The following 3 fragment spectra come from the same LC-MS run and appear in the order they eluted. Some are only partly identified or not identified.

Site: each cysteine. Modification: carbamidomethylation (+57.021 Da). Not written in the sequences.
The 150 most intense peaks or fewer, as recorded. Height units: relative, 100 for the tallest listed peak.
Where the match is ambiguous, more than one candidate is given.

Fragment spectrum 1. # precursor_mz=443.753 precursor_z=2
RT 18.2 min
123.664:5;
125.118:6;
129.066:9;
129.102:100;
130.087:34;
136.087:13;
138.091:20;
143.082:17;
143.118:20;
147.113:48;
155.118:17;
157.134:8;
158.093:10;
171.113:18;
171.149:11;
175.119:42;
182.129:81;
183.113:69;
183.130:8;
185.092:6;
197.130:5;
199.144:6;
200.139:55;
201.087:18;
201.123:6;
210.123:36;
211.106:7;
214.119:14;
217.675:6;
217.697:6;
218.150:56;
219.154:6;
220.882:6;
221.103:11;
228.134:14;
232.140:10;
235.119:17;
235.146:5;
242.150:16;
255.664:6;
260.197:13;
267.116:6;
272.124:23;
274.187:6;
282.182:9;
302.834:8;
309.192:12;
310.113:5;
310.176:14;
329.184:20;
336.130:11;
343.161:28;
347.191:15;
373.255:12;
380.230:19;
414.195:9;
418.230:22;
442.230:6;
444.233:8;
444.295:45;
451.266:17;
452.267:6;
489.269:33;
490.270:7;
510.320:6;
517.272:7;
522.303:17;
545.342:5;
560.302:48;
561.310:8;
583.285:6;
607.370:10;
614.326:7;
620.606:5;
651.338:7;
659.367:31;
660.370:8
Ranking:
1) QVVAAAEAK - confident, 99%
Modified residues: none
Intensity explained: 60%
Bonds covered: 7 of 8
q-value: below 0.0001
Residues the ladder does not order: Q1-V2
Annotated peaks: 129.102 y1-H2O, 130.087 y1-NH3, 143.082 AA internal, 143.118 VA-CO internal, 147.113 y1, 171.113 VA internal, 171.149 VV-CO internal, 199.144 VV internal, 200.139 a2, 201.087 AE internal, 201.123 y2-NH3, 210.123 b2-H2O, 211.106 b2-NH3, 214.119 AAA internal, 218.150 y2, 219.154 y2 iso1, 228.134 b2, 242.150 VAA internal, 272.124 AAE internal, 309.192 b3-H2O, 310.176 b3-NH3, 329.184 y3-H2O, 343.161 AAAE internal, 347.191 y3, 380.230 b4-H2O, 418.230 y4, 451.266 b5-H2O, 452.267 b5-H2O iso1, 489.269 y5, 490.270 y5 iso1, 522.303 b6-H2O, 560.302 y6, 561.310 y6 iso1, 651.338 b7-H2O, 659.367 y7, 660.370 y7 iso1

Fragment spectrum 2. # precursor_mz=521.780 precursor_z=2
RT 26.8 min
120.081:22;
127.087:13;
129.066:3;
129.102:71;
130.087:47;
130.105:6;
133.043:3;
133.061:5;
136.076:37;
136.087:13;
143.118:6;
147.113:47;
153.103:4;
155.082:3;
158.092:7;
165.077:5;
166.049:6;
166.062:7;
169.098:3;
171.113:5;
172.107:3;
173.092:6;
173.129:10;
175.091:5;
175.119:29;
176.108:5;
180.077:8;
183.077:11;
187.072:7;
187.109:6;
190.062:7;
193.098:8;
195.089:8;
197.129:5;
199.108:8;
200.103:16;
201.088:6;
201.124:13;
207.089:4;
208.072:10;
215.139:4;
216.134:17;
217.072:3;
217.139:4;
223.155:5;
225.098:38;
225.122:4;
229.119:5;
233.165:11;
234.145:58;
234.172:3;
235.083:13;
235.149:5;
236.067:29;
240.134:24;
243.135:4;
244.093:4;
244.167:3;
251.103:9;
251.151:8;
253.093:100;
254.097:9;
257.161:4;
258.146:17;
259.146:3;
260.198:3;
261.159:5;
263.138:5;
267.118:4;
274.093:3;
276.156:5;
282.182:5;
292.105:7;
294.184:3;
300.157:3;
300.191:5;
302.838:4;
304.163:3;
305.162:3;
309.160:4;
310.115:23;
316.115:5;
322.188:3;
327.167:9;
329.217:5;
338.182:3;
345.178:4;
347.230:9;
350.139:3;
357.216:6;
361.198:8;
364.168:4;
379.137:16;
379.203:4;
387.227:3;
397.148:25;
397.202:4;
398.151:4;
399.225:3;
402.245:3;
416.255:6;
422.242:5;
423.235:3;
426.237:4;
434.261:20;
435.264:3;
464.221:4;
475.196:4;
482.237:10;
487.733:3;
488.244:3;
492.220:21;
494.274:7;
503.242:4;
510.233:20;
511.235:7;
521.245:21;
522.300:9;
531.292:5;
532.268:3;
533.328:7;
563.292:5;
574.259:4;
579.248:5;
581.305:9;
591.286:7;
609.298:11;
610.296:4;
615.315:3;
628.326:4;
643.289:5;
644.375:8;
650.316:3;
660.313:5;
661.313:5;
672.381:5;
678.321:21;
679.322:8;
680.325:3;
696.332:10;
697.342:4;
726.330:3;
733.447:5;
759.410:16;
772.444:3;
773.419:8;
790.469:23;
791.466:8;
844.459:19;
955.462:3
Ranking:
1) DHGSLVSLSK - confident, 99%
Modified residues: none
Intensity explained: 56%
Bonds covered: 8 of 9
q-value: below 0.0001
Residues the ladder does not order: D1-H2
Annotated peaks: 129.102 y1-H2O, 130.087 y1-NH3, 130.105 y1-H2O iso1, 147.113 y1, 169.098 VS-H2O internal, 173.129 SL-CO internal, 187.109 VS internal, 195.089 HG internal, 201.124 SL internal, 216.134 y2-H2O, 217.139 y2-H2O iso1, 225.098 a2, 234.145 y2, 235.083 b2-H2O, 235.149 y2 iso1, 240.134 GSL-H2O internal, 253.093 b2, 254.097 b2 iso1, 258.146 GSL internal, 259.146 GSL internal iso1, 282.182 SLV-H2O internal, 292.105 b3-H2O, 300.191 SLV internal, 310.115 b3, 329.217 y3-H2O, 347.230 y3, 357.216 GSLV internal, 379.137 b4-H2O, 387.227 y8-NH3++, 397.148 b4, 398.151 b4 iso1, 416.255 y4-H2O, 434.261 y4, 435.264 y4 iso1, 482.237 a5, 492.220 b5-H2O, 510.233 b5, 511.235 b5 iso1, 533.328 y5, 581.305 a6, 591.286 b6-H2O, 609.298 b6, 610.296 b6 iso1, 678.321 b7-H2O, 679.322 b7-H2O iso1, 680.325 b7-H2O iso2, 696.332 b7, 697.342 b7 iso1, 733.447 y7, 790.469 y8, 791.466 y8 iso1

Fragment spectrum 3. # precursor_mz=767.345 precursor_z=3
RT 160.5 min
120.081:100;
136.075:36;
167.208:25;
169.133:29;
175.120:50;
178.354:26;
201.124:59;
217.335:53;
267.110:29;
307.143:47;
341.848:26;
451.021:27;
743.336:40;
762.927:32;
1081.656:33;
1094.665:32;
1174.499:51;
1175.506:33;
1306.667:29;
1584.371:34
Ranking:
1) (-17.03)-QAIDESRFEDFVHEFYER - possible, 60%
2) something else - possible, 40%
Annotated peaks: 120.081 imm F, 136.075 imm Y, 175.120 y1, 743.336 y5, 1174.499 b10, 1175.506 b10 iso1

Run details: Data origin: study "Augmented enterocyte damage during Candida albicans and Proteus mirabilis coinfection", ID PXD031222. Species listed for the study: Candida albicans and Proteus mirabilis HI4320. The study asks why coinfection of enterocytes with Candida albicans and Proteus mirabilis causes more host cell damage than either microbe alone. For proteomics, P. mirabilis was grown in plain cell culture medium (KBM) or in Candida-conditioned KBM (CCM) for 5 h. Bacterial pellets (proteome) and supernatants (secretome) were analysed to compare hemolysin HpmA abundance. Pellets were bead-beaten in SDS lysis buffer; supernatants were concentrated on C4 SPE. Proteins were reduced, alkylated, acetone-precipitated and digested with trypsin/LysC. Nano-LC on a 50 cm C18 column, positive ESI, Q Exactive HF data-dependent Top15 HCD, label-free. Sample details: strain: HI4320; medium: KBM cell culture medium; treatment: none (unconditioned medium); time: 5 h. Cleaved with trypsin. Instrument for these spectra: Q Exactive HF.